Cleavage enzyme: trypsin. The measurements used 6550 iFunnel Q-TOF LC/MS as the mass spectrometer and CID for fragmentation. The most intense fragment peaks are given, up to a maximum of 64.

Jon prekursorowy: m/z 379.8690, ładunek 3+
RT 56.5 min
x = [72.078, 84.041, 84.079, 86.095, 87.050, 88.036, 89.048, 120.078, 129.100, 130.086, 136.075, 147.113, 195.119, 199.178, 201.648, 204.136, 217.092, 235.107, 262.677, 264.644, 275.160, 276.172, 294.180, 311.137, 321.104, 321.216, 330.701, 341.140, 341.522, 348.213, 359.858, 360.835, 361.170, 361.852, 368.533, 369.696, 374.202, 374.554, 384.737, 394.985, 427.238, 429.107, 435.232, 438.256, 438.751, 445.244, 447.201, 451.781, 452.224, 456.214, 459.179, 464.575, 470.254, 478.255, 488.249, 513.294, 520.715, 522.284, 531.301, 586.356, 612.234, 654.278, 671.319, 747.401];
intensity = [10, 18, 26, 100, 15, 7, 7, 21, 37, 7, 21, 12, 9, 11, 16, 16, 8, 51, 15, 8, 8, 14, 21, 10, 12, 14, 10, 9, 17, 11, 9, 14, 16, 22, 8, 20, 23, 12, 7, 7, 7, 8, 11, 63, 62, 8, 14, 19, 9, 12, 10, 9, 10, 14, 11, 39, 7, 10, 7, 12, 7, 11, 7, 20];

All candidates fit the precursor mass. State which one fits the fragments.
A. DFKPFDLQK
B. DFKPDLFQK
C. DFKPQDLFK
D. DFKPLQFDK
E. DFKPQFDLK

C, peptide DFKPQDLFK. The matched b and y ions number 5 for A, 5 for B, 8 for C, 5 for D and 6 for E.

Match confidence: almost certain, 99%
Ions assigned: 147.113 = y1, 294.180 = y2, 204.136 = y3++, 522.284 = y4, 747.401 = y6, 374.202 = y6++, 438.256 = y7++, 488.249 = b4, 130.086 = y1-NH3, 276.172 = y2-H2O, 235.107 = a2, 86.095 = imm(L/I), 120.078 = imm(F)